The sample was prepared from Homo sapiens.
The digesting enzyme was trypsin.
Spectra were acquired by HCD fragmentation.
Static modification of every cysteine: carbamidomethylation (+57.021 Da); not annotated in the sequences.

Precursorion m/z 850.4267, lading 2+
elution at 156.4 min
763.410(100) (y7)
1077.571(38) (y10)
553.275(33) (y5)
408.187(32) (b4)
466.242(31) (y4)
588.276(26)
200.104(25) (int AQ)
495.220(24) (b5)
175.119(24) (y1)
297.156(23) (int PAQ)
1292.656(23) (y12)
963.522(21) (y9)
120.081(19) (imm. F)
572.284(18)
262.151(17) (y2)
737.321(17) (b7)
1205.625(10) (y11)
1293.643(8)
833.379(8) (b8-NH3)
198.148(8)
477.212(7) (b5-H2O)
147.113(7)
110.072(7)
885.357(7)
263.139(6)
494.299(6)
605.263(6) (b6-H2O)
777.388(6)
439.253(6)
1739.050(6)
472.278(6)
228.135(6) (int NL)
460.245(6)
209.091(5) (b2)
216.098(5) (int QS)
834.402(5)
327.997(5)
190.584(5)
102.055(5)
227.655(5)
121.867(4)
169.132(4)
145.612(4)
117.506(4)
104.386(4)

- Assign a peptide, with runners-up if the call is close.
  - [Gln->pyro-Glu]-QPAQSQNLSPLSGFSR - 99%

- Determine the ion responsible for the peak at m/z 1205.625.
  The peak at m/z 1205.625 is the ion y11, which here means the last 11 residues (QNLSPLSGFSR), charge 1+.